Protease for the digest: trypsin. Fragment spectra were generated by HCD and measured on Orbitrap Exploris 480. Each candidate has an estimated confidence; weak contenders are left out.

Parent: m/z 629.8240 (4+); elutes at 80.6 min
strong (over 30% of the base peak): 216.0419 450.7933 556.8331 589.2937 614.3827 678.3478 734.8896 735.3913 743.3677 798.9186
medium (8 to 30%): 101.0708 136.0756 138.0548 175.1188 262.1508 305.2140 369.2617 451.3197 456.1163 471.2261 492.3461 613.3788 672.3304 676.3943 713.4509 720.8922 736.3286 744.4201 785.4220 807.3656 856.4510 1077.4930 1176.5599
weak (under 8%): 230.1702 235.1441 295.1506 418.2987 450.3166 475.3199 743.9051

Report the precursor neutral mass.
(m/z − 1.00728) × 4 = 2515.267 Da.

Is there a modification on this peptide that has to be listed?
Yes, the peptide is modified: a TMTpro tag on the N-terminus, a TMTpro tag on K1, phosphorylation on Y5 and oxidation on M10.

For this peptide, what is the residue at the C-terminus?
R, that is, arginine.

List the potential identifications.
[+304.2071]-K[+304.2071]YPDY[+79.9663]IQIAM[+15.9949]PTESR [near certain, 99%]

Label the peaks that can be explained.
101.0708 Q immonium; 136.0756 Y immonium; 175.1188 y1+; 216.0419 Y(ph) immonium; 262.1508 y2+; 295.1506 y5++; 305.2140 tag ion; 369.2617 b1++; 450.7933 b2++; 456.1163 PDY[+79.9663] internal; 556.8331 b4++; 589.2937 y5+; 672.3304 y6-CH4SO+; 678.3478 b5++; 734.8896 b6++; 735.3913 b6++ iso1; 736.3286 y6+; 743.3677 y7-CH4SO+; 798.9186 b7++; 807.3656 y7+; 856.4510 y8-CH4SO+